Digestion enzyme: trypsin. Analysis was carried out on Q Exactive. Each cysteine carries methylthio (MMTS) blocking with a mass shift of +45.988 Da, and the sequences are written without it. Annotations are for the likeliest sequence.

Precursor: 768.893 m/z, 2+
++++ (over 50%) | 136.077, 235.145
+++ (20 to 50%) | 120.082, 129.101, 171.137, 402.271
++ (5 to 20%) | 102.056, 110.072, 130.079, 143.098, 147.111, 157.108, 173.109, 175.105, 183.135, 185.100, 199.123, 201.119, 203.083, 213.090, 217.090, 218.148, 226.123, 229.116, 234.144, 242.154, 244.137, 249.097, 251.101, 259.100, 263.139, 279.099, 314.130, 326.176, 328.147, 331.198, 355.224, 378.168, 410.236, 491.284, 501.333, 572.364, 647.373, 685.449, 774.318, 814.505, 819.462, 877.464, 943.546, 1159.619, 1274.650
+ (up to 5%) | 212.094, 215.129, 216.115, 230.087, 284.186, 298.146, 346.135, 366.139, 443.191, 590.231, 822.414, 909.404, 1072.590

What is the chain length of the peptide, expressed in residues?
It has 14 residues.

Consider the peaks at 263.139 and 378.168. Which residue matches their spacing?
The gap amounts to 115.029; the matching residue is aspartate (D) at residue mass 115.027.

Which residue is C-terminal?
Residue: lysine (K).

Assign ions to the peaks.
  147.11 y1
  218.15 y2
  402.27 y4
  501.33 y5
  814.51 y8
  943.55 y9
  1072.59 y10
  1159.62 y11
  1274.65 y12
  263.14 b2
  378.17 b3
  129.10 y1-H2O
  235.15 a2
  251.10 internal YD-CO
  279.10 internal YD
  102.06 imm(E)
  136.08 imm(Y)

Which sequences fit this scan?
  VYDSEEELAVALAK	0.99

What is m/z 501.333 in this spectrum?
The peak at m/z 501.333 is the ion y5, which here means the last 5 residues (VALAK), charge 1+.

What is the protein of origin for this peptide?
Glucosamine/galactosamine-6-phosphate isomerase domain-containing protein (KY290_031862, A0ABQ7UC65), residues 86 to 99; number of other genes with the same peptide: 3.

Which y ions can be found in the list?
y1, y2, y4, y5, y8, y9, y10, y11 and y12.